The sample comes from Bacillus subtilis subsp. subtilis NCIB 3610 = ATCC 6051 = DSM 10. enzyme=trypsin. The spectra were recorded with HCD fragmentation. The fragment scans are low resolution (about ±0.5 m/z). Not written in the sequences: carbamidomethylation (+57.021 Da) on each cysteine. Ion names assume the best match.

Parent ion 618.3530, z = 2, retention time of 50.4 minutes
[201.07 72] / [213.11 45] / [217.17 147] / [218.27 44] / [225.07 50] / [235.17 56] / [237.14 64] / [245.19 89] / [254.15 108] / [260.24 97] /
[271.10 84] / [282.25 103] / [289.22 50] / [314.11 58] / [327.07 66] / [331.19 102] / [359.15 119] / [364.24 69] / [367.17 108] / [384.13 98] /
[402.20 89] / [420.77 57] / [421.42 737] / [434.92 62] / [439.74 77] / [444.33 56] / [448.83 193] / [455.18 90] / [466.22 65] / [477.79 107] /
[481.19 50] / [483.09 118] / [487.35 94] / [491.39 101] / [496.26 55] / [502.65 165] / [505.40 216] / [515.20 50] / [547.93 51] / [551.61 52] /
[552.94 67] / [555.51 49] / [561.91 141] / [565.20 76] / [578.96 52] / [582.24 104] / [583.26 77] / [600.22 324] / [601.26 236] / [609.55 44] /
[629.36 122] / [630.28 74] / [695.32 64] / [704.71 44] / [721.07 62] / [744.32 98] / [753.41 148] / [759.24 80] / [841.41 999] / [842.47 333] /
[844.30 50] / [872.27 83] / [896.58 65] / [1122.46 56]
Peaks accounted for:
- 260.24: y2 +LK
- 359.15: y3 +V
- 515.20: y5 +GV
- 629.36: y6 +N
- 744.32: y7 +D
- 841.41: y8 +P
- 421.42: y8^2+
- 477.79: y9^2+ +L
- 282.25: b3 +(pyro)-QGI
- 254.15: a3
- 367.17: a4
- 842.47: y8 M+1
Hits:
- (pyro)-QGILPDNGVVLK (prob. 0.99)
Theoretical neutral mass: 1234.6921 Da; Explained intensity: 39%; Bond coverage: 7 of 11; Species: Bacillus subtilis; Order not shown by the fragments: Q1-I3, G8-V9, L11-K12